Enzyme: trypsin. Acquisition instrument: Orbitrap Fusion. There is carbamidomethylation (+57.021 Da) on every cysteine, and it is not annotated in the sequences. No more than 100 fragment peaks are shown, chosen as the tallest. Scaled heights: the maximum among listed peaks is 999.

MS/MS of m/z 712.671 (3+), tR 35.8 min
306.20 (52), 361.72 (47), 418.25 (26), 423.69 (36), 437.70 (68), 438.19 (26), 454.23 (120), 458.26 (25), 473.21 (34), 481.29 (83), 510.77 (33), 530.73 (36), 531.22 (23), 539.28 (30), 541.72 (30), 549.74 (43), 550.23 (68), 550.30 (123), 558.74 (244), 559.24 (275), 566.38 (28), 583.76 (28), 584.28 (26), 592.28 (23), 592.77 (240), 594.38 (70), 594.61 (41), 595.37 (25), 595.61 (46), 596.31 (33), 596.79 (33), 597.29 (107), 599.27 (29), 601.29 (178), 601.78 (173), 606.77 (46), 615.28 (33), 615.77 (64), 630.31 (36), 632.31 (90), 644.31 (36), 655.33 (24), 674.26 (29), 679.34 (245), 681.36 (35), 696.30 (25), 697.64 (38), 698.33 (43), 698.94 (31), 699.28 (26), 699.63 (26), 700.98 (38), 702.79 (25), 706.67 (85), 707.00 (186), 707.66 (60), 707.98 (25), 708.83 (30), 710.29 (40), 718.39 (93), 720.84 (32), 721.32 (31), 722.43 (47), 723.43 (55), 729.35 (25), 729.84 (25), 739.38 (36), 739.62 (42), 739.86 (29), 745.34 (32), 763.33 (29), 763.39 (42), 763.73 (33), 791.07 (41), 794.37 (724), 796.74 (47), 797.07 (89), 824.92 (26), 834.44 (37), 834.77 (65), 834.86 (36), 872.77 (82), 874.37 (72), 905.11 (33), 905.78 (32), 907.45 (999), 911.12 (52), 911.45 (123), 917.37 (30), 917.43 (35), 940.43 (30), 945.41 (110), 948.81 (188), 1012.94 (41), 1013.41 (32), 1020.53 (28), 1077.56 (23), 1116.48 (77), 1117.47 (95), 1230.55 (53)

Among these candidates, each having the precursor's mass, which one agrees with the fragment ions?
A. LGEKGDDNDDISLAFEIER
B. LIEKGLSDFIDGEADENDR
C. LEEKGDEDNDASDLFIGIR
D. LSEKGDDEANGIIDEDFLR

Best fit: D
The matched b and y ions number 0 for A, 0 for B, 0 for C and 21 for D.

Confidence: 99%
Fragment annotation:
550.30: y4
679.34: y5
794.37: y6
907.45: y7
454.23: y7^2+
1020.53: y8
510.77: y8^2+
1077.56: y9
539.28: y9^2+
596.31: y10^2+
458.26: b4
630.31: b6
745.34: b7
874.37: b8
437.70: b8^2+
945.41: b9
473.21: b9^2+
1116.48: b11
558.74: b11^2+
615.28: b12^2+
729.35: b14^2+
549.74: b11-18^2+
550.23: b11-17^2+
606.77: b12-17^2+
720.84: b14-17^2+
706.67: precursor-18^3+
707.00: precursor-17^3+
1117.47: b11 isotope